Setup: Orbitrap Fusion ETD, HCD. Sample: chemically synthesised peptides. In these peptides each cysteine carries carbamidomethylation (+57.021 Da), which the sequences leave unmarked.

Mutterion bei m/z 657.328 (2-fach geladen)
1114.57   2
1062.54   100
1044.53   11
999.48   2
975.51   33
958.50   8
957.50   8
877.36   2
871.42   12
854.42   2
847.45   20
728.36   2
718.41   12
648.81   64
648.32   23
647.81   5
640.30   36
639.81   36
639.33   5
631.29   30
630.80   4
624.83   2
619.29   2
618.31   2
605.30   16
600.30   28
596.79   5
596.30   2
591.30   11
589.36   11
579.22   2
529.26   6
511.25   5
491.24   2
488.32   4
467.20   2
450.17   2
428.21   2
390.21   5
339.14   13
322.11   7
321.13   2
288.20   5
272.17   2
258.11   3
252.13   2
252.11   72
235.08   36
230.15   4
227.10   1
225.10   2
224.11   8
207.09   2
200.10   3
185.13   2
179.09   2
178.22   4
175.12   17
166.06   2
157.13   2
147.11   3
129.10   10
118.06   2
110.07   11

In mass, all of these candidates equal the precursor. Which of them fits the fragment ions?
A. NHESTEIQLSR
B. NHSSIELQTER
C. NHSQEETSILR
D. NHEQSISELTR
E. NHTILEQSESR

The answer is C.

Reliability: very high
Assignments:
m/z 110.07: imm H
m/z 175.12: y1
m/z 207.09: HS-H2O internal
m/z 224.11: a2
m/z 225.10: HS internal
m/z 235.08: b2-NH3
m/z 252.11: b2
m/z 258.11: QE internal
m/z 288.20: y2
m/z 321.13: b3-H2O
m/z 322.11: b3-NH3
m/z 339.14: b3
m/z 450.17: b4-NH3
m/z 467.20: b4
m/z 488.32: y4
m/z 579.22: b5-NH3
m/z 589.36: y5
m/z 591.30: y10-H2O(2+)
m/z 600.30: y10(2+)
m/z 648.32: p-H2O(2+)
m/z 648.81: p-NH3(2+)
m/z 718.41: y6
m/z 847.45: y7
m/z 957.50: y8-H2O
m/z 958.50: y8-H2O isotope
m/z 975.51: y8
m/z 1044.53: y9-H2O
m/z 1062.54: y9